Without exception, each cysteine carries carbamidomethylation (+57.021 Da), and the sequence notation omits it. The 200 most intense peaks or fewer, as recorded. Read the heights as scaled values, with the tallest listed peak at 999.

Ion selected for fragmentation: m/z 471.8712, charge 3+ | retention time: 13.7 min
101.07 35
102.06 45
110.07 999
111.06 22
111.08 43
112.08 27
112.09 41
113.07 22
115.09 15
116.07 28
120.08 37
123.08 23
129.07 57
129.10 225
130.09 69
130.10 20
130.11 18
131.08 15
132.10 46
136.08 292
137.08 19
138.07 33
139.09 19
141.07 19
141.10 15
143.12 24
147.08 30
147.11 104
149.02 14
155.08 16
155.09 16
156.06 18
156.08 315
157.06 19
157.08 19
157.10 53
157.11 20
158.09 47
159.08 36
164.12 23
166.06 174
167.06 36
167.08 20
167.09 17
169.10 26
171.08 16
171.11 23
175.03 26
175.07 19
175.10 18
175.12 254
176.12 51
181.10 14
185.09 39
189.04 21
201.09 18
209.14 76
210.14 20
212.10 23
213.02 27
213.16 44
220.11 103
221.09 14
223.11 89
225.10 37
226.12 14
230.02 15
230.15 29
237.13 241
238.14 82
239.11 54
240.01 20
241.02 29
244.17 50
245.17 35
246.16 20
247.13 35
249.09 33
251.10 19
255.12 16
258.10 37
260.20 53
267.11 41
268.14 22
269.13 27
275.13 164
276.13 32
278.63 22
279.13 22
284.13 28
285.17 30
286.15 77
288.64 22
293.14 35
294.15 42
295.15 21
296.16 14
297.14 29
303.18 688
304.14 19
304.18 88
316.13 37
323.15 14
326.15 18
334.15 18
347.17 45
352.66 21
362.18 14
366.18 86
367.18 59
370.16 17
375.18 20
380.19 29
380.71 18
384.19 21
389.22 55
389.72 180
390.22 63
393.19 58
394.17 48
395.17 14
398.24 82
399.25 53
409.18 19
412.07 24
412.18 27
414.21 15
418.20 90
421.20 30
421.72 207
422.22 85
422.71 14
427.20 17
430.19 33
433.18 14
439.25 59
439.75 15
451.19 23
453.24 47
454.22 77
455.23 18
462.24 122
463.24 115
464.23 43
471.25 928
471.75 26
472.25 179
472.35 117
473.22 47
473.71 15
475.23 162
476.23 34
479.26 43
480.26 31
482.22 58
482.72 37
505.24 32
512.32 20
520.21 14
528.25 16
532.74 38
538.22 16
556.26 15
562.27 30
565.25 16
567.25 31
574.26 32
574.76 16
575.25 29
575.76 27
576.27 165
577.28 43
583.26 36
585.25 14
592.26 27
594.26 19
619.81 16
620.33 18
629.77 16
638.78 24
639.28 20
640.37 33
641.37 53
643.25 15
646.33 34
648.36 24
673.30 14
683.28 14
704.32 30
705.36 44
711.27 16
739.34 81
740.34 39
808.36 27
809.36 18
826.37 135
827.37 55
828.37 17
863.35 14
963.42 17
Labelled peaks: 175.12 is y1 | 303.18 is y2 | 418.20 is y3 | 475.23 is y4 | 288.64 is y5^2+ | 739.34 is y6 | 826.37 is y7 | 963.42 is y8 | 482.22 is y8^2+ | 532.74 is y9^2+ | 583.26 is y10^2+ | 249.09 is b2 | 157.11 is y1-H2O | 158.09 is y1-NH3 | 285.17 is y2-H2O | 286.15 is y2-NH3 | 808.36 is y7-H2O | 574.26 is y10-H2O^2+ | 185.09 is b2-CH4SO | 221.09 is a2 | 131.08 is TG-CO internal | 141.07 is TG-H2O internal | 159.08 is TG internal | 223.11 is SY-CO internal | 225.10 is HS internal | 239.11 is TH internal | 251.10 is SY internal | 326.15 is THS internal | 427.20 is TTHS internal | 101.07 is immonium Q | 110.07 is immonium H | 112.09 is immonium R-NH3 | 136.08 is immonium Y | 111.08 is immonium H isotope | 137.08 is immonium Y isotope | 176.12 is y1 isotope | 304.18 is y2 isotope | 476.23 is y4 isotope | 482.72 is y8^2+ isotope | 574.76 is y10-H2O^2+ isotope | 740.34 is y6 isotope | 809.36 is y7-H2O isotope | 827.37 is y7 isotope | 828.37 is y7 2nd isotope
Matches:
  M[Oxidation]TTTHSYTGDQR (prob. 0.90)
Formula: C56H88N18O23S; Monoisotopic mass: 1412.5990 Da; Mass error: -5.1 ppm; Bond coverage: 10 of 11; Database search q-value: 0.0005

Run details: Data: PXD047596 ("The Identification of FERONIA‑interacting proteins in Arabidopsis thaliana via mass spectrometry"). The sample was prepared from Arabidopsis thaliana. Proteolytic enzyme: trypsin. The fragmentation method was HCD, and the measurements were made on Q Exactive HF-X.